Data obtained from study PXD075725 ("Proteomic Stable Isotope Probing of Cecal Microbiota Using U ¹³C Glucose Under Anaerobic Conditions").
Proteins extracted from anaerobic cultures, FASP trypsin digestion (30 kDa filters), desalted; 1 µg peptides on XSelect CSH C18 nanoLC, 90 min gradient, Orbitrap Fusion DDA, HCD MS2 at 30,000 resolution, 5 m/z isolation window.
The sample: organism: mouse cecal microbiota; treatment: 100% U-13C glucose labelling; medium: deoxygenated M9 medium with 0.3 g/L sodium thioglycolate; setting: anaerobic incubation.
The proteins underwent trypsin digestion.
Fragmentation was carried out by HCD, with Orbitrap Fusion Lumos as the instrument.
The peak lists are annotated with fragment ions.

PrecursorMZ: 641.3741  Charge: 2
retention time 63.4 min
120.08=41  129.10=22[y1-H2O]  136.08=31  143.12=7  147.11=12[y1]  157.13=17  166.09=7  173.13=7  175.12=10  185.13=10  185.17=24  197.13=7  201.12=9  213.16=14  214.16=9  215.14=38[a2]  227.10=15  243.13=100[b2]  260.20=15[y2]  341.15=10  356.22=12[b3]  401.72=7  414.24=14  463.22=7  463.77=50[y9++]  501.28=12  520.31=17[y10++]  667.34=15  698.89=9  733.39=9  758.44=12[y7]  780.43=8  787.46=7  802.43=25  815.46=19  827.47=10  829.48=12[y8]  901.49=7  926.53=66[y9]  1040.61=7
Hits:
  LELPAGVNIDIK - confident
Modified residues: none | Elemental formula: C58H100N14O18 | Monoisotopic mass: 1280.7340 Da | Precursor mass error: -0.3 ppm | Share of listed intensity explained: 49% | Bond coverage: 6 of 11 | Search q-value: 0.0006